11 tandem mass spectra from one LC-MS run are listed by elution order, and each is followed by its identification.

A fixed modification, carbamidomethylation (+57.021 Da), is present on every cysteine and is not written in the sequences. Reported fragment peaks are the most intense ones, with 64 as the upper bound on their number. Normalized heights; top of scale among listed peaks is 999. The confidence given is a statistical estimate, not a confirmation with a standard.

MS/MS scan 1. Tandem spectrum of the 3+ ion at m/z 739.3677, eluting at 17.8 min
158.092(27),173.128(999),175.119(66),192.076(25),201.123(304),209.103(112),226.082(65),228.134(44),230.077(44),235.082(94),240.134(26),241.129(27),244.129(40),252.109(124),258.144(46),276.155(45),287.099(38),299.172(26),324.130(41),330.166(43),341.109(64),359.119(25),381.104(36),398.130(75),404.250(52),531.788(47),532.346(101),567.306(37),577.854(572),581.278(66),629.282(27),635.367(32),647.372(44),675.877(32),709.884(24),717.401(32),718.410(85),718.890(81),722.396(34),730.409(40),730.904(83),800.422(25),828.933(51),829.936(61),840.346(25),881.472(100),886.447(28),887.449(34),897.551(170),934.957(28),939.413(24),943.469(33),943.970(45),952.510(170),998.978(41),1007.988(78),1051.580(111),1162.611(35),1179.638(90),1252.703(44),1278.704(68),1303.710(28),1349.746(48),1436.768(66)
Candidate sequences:
1. TVENDGYSAVQVAYADKKEK picked at isotope +1 | secure
Calculated monoisotopic mass: 2214.0804 Da; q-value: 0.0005
Peak identities: [(276.155, "y2 +EK"), (404.250, "y3 +K"), (532.346, "y4 +K"), (647.372, "y5 +D"), (718.410, "y6 +A"), (881.472, "y7 +Y"), (952.510, "y8 +A"), (1051.580, "y9 +V"), (1179.638, "y10 +Q"), (1278.704, "y11 +V"), (1349.746, "y12 +A"), (1436.768, "y13 +S"), (718.890, "y13 2+"), (800.422, "y14 2+ +Y"), (828.933, "y15 2+ +G"), (886.447, "y16 2+ +D"), (943.469, "y17 2+ +N"), (1007.988, "y18 2+ +E"), (201.123, "b2 +TV"), (330.166, "b3 +E"), (258.144, "y2-H2O"), (1162.611, "y10-NH3"), (709.884, "y13-H2O 2+"), (934.957, "y17-NH3 2+"), (998.978, "y18-H2O 2+"), (173.128, "a2"), (228.134, "VQ internal"), (230.077, "ND internal"), (244.129, "DK internal"), (287.099, "NDG internal"), (299.172, "AVQ internal"), (341.109, "END-H2O internal"), (359.119, "END internal"), (943.970, "y17 2+ isotope")]

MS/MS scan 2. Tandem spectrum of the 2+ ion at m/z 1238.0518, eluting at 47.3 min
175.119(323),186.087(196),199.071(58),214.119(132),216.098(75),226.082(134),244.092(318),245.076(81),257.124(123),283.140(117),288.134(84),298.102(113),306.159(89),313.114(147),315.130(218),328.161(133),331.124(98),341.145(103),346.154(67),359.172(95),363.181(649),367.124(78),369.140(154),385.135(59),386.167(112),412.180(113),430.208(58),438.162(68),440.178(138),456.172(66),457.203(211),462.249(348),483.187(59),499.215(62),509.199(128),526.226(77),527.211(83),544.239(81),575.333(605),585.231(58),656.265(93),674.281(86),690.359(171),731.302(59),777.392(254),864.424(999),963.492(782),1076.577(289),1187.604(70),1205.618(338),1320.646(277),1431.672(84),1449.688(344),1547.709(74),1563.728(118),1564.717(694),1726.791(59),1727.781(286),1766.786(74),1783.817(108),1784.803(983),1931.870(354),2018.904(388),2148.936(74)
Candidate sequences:
1. AAANESFGYN[Deamidated]EDEIVSSDIVGMR | secure
Calculated monoisotopic mass: 2474.0907 Da; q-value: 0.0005
Peak identities: [(175.119, "y1 +R"), (306.159, "y2 +M"), (363.181, "y3 +G"), (462.249, "y4 +V"), (575.333, "y5 +I"), (690.359, "y6 +D"), (777.392, "y7 +S"), (864.424, "y8 +S"), (963.492, "y9 +V"), (1076.577, "y10 +I"), (1205.618, "y11 +E"), (1320.646, "y12 +D"), (1449.688, "y13 +E"), (1564.717, "y14 +N[Deamidated]"), (1727.781, "y15 +Y"), (1784.803, "y16 +G"), (1931.870, "y17 +F"), (2018.904, "y18 +S"), (214.119, "b3 +AAA"), (328.161, "b4 +N"), (457.203, "b5 +E"), (544.239, "b6 +S"), (346.154, "y3-NH3"), (1187.604, "y11-H2O"), (1431.672, "y13-H2O"), (1766.786, "y16-H2O"), (440.178, "b5-NH3"), (526.226, "b6-H2O"), (527.211, "b6-NH3"), (674.281, "b7-NH3"), (731.302, "b8-NH3"), (186.087, "AN internal"), (216.098, "NE-CO internal"), (226.082, "NE-H2O internal"), (244.092, "NE internal"), (245.076, "N[Deamidated]E internal"), (257.124, "AAN internal"), (313.114, "NES-H2O internal"), (315.130, "ANE internal"), (331.124, "NES internal"), (386.167, "AANE internal"), (483.187, "FGYN[Deamidated] internal")]

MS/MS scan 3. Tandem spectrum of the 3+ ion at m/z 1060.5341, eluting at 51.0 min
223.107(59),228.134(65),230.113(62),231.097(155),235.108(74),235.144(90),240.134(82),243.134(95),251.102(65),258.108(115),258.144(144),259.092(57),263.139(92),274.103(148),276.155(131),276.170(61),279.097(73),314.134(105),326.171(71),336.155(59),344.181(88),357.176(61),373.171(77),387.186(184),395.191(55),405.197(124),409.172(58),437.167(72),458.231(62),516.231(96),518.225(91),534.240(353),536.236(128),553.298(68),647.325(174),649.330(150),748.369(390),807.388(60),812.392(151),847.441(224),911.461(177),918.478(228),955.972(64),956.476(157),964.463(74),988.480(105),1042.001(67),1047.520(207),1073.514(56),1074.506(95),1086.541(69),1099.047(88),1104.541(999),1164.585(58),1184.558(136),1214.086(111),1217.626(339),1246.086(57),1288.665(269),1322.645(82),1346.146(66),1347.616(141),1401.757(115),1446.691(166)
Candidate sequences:
1. YKGQTAYVSADYVTTELALGEAVTIEEEK picked at isotope +1 | secure
Calculated monoisotopic mass: 3177.5605 Da; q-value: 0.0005
Peak identities: [(276.155, "y2 +EK"), (405.197, "y3 +E"), (534.240, "y4 +E"), (647.325, "y5 +I"), (748.369, "y6 +T"), (847.441, "y7 +V"), (918.478, "y8 +A"), (1047.520, "y9 +E"), (1104.541, "y10 +G"), (1217.626, "y11 +L"), (1288.665, "y12 +A"), (1401.757, "y13 +L"), (649.330, "b6"), (812.392, "b7 +Y"), (911.461, "b8 +V"), (1184.558, "b11 +SAD"), (1347.616, "b12 +Y"), (1446.691, "b13 +V"), (258.144, "y2-H2O"), (387.186, "y3-H2O"), (516.231, "y4-H2O"), (1086.541, "y10-H2O"), (230.113, "QT internal"), (231.097, "TE internal"), (235.108, "AY internal"), (235.144, "YV-CO internal"), (243.134, "EL internal"), (251.102, "DY-CO internal"), (258.108, "GEA internal"), (259.092, "EE internal"), (263.139, "YV internal"), (274.103, "SAD internal"), (279.097, "DY internal"), (326.171, "TEL-H2O internal"), (336.155, "TAY internal"), (344.181, "TEL internal"), (357.176, "GEAV internal"), (373.171, "VSAD internal"), (437.167, "SADY internal")]

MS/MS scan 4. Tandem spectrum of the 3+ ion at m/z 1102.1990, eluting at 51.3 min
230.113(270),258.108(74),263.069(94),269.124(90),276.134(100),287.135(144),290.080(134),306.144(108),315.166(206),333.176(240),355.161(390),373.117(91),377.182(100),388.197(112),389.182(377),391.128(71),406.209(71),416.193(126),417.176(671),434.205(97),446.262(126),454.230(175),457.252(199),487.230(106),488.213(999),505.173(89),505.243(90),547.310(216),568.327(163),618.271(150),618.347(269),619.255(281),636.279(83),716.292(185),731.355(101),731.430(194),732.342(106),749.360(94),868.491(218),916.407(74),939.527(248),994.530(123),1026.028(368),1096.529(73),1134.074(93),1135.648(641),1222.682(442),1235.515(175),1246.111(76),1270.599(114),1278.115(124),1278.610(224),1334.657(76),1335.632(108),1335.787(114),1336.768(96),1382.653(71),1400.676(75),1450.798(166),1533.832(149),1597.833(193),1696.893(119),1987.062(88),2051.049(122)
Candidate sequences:
1. QTGFAMLCETNPQEVM[Oxidation]DLSPVAHLATIEGK picked at isotope +1 | secure
Calculated monoisotopic mass: 3302.5621 Da; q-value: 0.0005
Peak identities: [(333.176, "y3 +EGK"), (446.262, "y4 +I"), (547.310, "y5 +T"), (618.347, "y6 +A"), (731.430, "y7 +L"), (868.491, "y8 +H"), (939.527, "y9 +A"), (1135.648, "y11 +PV"), (568.327, "y11 2+"), (1222.682, "y12 +S"), (1450.798, "y14 +DL"), (1597.833, "y15 +M[Oxidation]"), (1696.893, "y16 +V"), (2051.049, "y19 +PQE"), (1026.028, "y19 2+"), (1278.115, "y23 2+"), (1334.657, "y24 2+ +L"), (230.113, "b2 +QT"), (287.135, "b3 +G"), (434.205, "b4 +F"), (505.243, "b5 +A"), (636.279, "b6 +M"), (749.360, "b7 +L"), (315.166, "y3-H2O"), (1533.832, "y15-CH4SO"), (1987.062, "y19-CH4SO"), (1246.111, "y23-CH4SO 2+"), (269.124, "b3-H2O"), (416.193, "b4-H2O"), (417.176, "b4-NH3"), (487.230, "b5-H2O"), (488.213, "b5-NH3"), (618.271, "b6-H2O"), (619.255, "b6-NH3"), (731.355, "b7-H2O"), (732.342, "b7-NH3"), (1235.515, "b11-H2O"), (406.209, "a4"), (258.108, "QE internal"), (263.069, "M[Oxidation]D internal"), (276.134, "GFA internal"), (290.080, "CE internal"), (306.144, "TGF internal"), (355.161, "PQE internal"), (373.117, "CET-H2O internal"), (377.182, "TGFA internal"), (391.128, "CET internal"), (454.230, "PQEV internal"), (505.173, "CETN internal"), (716.292, "PQEVM[Oxidation]D internal"), (1278.610, "y23 2+ isotope")]

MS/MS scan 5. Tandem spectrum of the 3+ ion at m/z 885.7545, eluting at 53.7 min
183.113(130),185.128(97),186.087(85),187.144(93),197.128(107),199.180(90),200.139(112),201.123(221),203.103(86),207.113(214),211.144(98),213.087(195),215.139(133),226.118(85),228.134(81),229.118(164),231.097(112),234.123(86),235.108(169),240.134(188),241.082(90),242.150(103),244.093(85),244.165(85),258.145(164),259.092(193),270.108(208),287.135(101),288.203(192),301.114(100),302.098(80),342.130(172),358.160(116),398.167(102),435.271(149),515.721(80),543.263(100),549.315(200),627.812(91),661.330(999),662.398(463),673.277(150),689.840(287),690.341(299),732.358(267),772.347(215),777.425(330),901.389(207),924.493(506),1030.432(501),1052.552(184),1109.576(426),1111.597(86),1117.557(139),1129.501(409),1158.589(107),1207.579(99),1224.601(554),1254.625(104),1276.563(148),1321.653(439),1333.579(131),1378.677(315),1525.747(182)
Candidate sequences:
1. KNEGDEVEEVFGPN[Deamidated]GQFDLNFIR picked at isotope +1 | probable
Calculated monoisotopic mass: 2653.2296 Da
Peak identities: [(288.203, "y2 +IR"), (435.271, "y3 +F"), (549.315, "y4 +N"), (662.398, "y5 +L"), (777.425, "y6 +D"), (924.493, "y7 +F"), (1052.552, "y8 +Q"), (1109.576, "y9 +G"), (1224.601, "y10 +N[Deamidated]"), (1321.653, "y11 +P"), (661.330, "y11 2+"), (1378.677, "y12 +G"), (689.840, "y12 2+"), (1525.747, "y13 +F"), (673.277, "b6"), (772.347, "b7 +V"), (901.389, "b8 +E"), (1030.432, "b9 +E"), (515.721, "b9 2+"), (1129.501, "b10 +V"), (1276.563, "b11 +F"), (1333.579, "b12 +G"), (1207.579, "y10-NH3"), (226.118, "b2-NH3"), (186.087, "GQ internal"), (200.139, "LN-CO internal"), (201.123, "EV-CO internal"), (213.087, "PN[Deamidated] internal"), (228.134, "LN internal"), (229.118, "EV internal"), (231.097, "EE-CO internal"), (241.082, "EE-H2O internal"), (244.093, "NE internal"), (259.092, "EE internal"), (270.108, "GPN[Deamidated] internal"), (301.114, "NEG internal"), (302.098, "EGD internal"), (358.160, "EVE internal"), (398.167, "PN[Deamidated]GQ internal"), (690.341, "y12 2+ isotope")]

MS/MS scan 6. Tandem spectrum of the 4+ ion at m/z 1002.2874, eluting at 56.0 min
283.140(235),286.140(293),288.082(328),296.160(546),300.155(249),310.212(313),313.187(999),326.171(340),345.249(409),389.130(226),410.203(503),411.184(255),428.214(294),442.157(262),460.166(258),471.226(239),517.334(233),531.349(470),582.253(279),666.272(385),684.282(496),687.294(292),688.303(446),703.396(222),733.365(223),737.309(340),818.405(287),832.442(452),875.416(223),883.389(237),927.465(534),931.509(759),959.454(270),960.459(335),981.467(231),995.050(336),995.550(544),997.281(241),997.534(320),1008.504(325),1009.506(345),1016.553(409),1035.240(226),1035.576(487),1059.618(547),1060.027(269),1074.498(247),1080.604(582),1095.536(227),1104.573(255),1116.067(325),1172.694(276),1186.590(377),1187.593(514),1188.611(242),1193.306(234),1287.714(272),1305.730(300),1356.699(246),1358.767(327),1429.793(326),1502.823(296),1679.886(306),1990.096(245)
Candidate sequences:
1. QAIDGDTAQVGPQIAEHLGLPVISYAADIKVEGDSVVVK picked at isotope +3 | probable
Calculated monoisotopic mass: 4002.0950 Da; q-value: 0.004
Peak identities: [(345.249, "y3 +VVK"), (531.349, "y5 +SV"), (703.396, "y7 +GD"), (832.442, "y8 +E"), (931.509, "y9 +V"), (1172.694, "y11 +IK"), (1287.714, "y12 +D"), (1358.767, "y13 +A"), (1429.793, "y14 +A"), (1679.886, "y16 +SY"), (995.050, "y19 2+ +PVI"), (1502.823, "y29 2+"), (1035.240, "y30 3+ +V"), (313.187, "b3 +QAI"), (428.214, "b4 +D"), (296.160, "b3-NH3"), (410.203, "b4-H2O"), (411.184, "b4-NH3"), (582.253, "b6-H2O"), (684.282, "b7-NH3"), (981.467, "b10-H2O"), (997.281, "prec-NH3 4+"), (283.140, "GPQ internal"), (286.140, "IDG internal"), (288.082, "DGD internal"), (300.155, "AID internal"), (310.212, "LPV internal"), (389.130, "DGDT internal"), (995.550, "y19 2+ isotope"), (997.534, "prec-NH3 4+ isotope"), (1035.576, "y30 3+ isotope")]

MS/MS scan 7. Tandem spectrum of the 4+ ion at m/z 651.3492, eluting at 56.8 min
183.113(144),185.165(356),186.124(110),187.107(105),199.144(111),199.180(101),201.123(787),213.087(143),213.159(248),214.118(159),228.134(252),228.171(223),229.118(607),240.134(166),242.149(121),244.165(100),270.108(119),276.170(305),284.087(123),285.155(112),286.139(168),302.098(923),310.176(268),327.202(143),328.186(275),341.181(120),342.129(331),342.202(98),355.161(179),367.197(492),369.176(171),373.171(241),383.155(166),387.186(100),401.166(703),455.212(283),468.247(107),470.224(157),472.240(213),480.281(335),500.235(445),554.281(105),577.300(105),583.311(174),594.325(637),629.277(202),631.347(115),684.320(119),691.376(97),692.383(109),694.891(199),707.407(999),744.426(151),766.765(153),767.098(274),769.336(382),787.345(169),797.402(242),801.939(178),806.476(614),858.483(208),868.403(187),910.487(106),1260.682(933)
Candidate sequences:
1. N[Deamidated]GEVVEGTVIDVKPDEIVLNIGYK picked at isotope +1 | probable
Calculated monoisotopic mass: 2600.3585 Da
Peak identities: [(310.176, "y2 +YK"), (367.197, "y3 +G"), (480.281, "y4 +I"), (594.325, "y5 +N"), (707.407, "y6 +L"), (806.476, "y7 +V"), (1260.682, "y11"), (694.891, "y12 2+ +K"), (744.426, "y13 2+ +V"), (801.939, "y14 2+ +D"), (858.483, "y15 2+ +I"), (302.098, "b3 +N[Deamidated]GE"), (401.166, "b4 +V"), (500.235, "b5 +V"), (629.277, "b6 +E"), (787.345, "b8 +GT"), (577.300, "y5-NH3"), (284.087, "b3-H2O"), (383.155, "b4-H2O"), (769.336, "b8-H2O"), (868.403, "b9-H2O"), (373.171, "a4"), (472.240, "a5"), (183.113, "TV-H2O internal"), (185.165, "VI-CO internal"), (199.144, "VV internal"), (201.123, "TV internal"), (213.087, "PD internal"), (213.159, "VI internal"), (228.134, "LN internal"), (228.171, "VK internal"), (229.118, "EV internal"), (285.155, "NIG internal"), (286.139, "GEV internal"), (327.202, "VLN internal"), (328.186, "EVV internal"), (341.181, "KPD internal"), (342.129, "PDE internal"), (342.202, "EIV internal"), (387.186, "VEGT internal"), (455.212, "PDEI internal"), (470.224, "KPDE internal"), (554.281, "PDEIV internal")]

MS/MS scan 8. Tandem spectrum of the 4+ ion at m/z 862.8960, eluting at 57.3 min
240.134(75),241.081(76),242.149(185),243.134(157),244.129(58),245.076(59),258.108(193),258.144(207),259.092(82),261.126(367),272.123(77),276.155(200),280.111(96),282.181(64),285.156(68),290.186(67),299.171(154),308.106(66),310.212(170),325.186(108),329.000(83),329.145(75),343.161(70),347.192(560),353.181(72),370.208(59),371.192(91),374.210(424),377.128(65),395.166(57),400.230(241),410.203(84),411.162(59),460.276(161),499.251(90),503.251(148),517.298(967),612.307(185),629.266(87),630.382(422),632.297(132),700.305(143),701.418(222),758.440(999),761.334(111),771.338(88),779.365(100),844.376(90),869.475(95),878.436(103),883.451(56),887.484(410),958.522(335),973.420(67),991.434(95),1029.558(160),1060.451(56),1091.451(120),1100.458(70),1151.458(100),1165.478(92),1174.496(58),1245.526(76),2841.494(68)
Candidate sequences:
1. M[Oxidation]LLEEETECFCFLAGHESFAAAEGAIGIAEK picked at isotope +2 | secure
Calculated monoisotopic mass: 3445.5516 Da; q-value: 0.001
Peak identities: [(276.155, "y2 +EK"), (347.192, "y3 +A"), (460.276, "y4 +I"), (517.298, "y5 +G"), (630.382, "y6 +I"), (701.418, "y7 +A"), (758.440, "y8 +G"), (887.484, "y9 +E"), (958.522, "y10 +A"), (1029.558, "y11 +A"), (261.126, "b2 +M[Oxidation]L"), (374.210, "b3 +L"), (503.251, "b4 +E"), (632.297, "b5 +E"), (761.334, "b6 +E"), (991.434, "b8 +TE"), (1151.458, "b9 +C"), (1100.458, "b18 2+"), (258.144, "y2-H2O"), (869.475, "y9-H2O"), (310.212, "b3-CH4SO"), (844.376, "b7-H2O"), (973.420, "b8-H2O"), (1091.451, "b18-H2O 2+"), (241.081, "EE-H2O internal"), (242.149, "LAG internal"), (243.134, "LE internal"), (258.108, "AEG internal"), (259.092, "EE internal"), (272.123, "AAE internal"), (280.111, "CF-CO internal"), (299.171, "GAIG internal"), (308.106, "CF internal"), (329.145, "AAEG internal"), (343.161, "AAAE internal"), (371.192, "EGAI internal"), (395.166, "AGHE internal"), (411.162, "GHES internal")]

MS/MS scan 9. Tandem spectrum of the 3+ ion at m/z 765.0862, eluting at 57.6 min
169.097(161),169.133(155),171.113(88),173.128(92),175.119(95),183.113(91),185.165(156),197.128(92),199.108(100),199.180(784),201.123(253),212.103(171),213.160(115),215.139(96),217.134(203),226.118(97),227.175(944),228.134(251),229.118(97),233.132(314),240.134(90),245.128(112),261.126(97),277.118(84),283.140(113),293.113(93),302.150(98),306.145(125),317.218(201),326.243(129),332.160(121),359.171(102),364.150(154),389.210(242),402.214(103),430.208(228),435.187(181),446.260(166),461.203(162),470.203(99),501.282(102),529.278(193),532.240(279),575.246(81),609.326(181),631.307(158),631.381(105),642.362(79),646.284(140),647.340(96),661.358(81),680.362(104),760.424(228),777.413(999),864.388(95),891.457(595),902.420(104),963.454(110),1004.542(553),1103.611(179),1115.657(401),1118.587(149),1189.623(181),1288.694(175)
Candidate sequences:
1. ILVTGFEPFGGAVINPAYEAVK picked at isotope +1 | secure
Calculated monoisotopic mass: 2291.2202 Da; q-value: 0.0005
Peak identities: [(317.218, "y3 +AVK"), (446.260, "y4 +E"), (609.326, "y5 +Y"), (680.362, "y6 +A"), (777.413, "y7 +P"), (389.210, "y7 2+"), (891.457, "y8 +N"), (1103.611, "y10 +VI"), (227.175, "b2 +IL"), (326.243, "b3 +V"), (631.381, "b6 +TGF"), (760.424, "b7 +E"), (1004.542, "b9 +PF"), (1118.587, "b11 +GG"), (1189.623, "b12 +A"), (1288.694, "b13 +V"), (199.180, "a2"), (169.097, "PA internal"), (171.113, "AV internal"), (173.128, "VT-CO internal"), (183.113, "VT-H2O internal"), (185.165, "LV-CO internal"), (201.123, "VT internal"), (212.103, "NP internal"), (213.160, "LV internal"), (217.134, "PF-CO internal"), (228.134, "IN internal"), (245.128, "PF internal"), (277.118, "FE internal"), (283.140, "NPA internal"), (293.113, "YE internal"), (302.150, "PFG internal"), (306.145, "TGF internal"), (332.160, "PAY internal"), (359.171, "PFGG internal"), (364.150, "AYE internal"), (430.208, "PFGGA internal"), (435.187, "TGFE internal"), (461.203, "PAYE internal"), (529.278, "PFGGAV internal"), (532.240, "PAYEA internal"), (631.307, "PAYEAV internal")]

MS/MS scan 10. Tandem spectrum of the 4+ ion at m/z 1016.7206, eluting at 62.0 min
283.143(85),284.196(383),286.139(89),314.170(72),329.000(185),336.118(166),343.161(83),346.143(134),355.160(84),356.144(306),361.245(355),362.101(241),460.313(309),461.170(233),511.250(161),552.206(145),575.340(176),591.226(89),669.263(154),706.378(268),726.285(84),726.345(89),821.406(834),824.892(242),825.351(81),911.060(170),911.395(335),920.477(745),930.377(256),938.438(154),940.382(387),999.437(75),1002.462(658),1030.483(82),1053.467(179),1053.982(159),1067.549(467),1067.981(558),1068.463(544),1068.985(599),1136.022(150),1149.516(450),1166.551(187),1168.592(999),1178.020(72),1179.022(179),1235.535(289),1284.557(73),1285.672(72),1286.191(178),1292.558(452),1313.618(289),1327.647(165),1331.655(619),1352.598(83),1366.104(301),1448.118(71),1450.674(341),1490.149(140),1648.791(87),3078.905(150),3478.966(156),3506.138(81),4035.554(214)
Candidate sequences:
1. LCEEHGVDLIFHPTPEEMYGDNFYTFVDMDVLTK picked at isotope +2 | secure
Calculated monoisotopic mass: 4060.8209 Da; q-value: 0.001
Peak identities: [(361.245, "y3 +LTK"), (460.313, "y4 +V"), (575.340, "y5 +D"), (706.378, "y6 +M"), (821.406, "y7 +D"), (920.477, "y8 +V"), (1067.549, "y9 +F"), (1168.592, "y10 +T"), (1331.655, "y11 +Y"), (669.263, "b5"), (726.285, "b6 +G"), (825.351, "b7 +V"), (940.382, "b8 +D"), (1053.467, "b9 +L"), (1166.551, "b10 +I"), (1313.618, "b11 +F"), (1450.674, "b12 +H"), (1648.791, "b14 +PT"), (824.892, "b14 2+"), (1002.462, "b17 2+ +PEE"), (1067.981, "b18 2+ +M"), (1149.516, "b19 2+ +Y"), (1178.020, "b20 2+ +G"), (1235.535, "b21 2+ +D"), (1292.558, "b22 2+ +N"), (1366.104, "b23 2+ +F"), (911.060, "b23 3+"), (336.118, "YGD internal"), (346.143, "VDM internal"), (356.144, "PEE internal"), (362.101, "DMD internal"), (461.170, "VDMD internal"), (911.395, "b23 3+ isotope")]

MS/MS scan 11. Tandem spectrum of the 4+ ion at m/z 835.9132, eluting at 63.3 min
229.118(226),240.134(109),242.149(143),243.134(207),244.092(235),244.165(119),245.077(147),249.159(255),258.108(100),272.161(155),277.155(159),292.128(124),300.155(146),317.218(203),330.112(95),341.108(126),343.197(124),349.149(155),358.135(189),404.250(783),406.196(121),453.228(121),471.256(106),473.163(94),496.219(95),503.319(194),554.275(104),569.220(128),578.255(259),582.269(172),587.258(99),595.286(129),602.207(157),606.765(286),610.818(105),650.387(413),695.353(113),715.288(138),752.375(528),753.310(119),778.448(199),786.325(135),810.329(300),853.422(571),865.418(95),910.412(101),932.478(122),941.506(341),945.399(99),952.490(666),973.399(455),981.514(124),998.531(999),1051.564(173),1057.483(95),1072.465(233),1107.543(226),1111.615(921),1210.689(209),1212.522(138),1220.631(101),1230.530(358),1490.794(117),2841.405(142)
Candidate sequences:
1. YLEM[Oxidation]AEGYVTGIALDENNEVIGYQFVSLGK picked at isotope +2 | probable
2. YLEM[Oxidation]AEGYVTGIALDEN[Deamidated]NEVIGYQFVSLGK picked at isotope +1 | outside chance
Calculated monoisotopic mass: 3337.6064 Da; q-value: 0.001
Peak identities (top candidate): [(317.218, "y3 +LGK"), (404.250, "y4 +S"), (503.319, "y5 +V"), (650.387, "y6 +F"), (778.448, "y7 +Q"), (941.506, "y8 +Y"), (471.256, "y8 2+"), (998.531, "y9 +G"), (1111.615, "y10 +I"), (1210.689, "y11 +V"), (277.155, "b2 +YL"), (406.196, "b3 +E"), (753.310, "b6 +M[Oxidation]AE"), (810.329, "b7 +G"), (973.399, "b8 +Y"), (1072.465, "b9 +V"), (1230.530, "b11 +TG"), (981.514, "y9-NH3"), (1212.522, "b11-H2O"), (249.159, "a2"), (945.399, "a8"), (229.118, "LD internal"), (242.149, "GIA internal"), (243.134, "LE internal"), (244.092, "EN internal"), (245.077, "DE internal"), (258.108, "AEG internal"), (272.161, "TGI internal"), (292.128, "YQ internal"), (300.155, "ALD internal"), (343.197, "TGIA internal"), (349.149, "GYQ internal"), (358.135, "ENN internal"), (473.163, "DENN internal"), (496.219, "GYQF internal")]

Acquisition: Origin (species): Roseburia intestinalis L1-82. Conditions of this sample: strain: L1-82; genome: PRJNA30005; medium: YCFA with 0.5% glucose; time: mid-exponential phase. Digestion of the proteins employed trypsin. Acquisition: HCD on Q Exactive.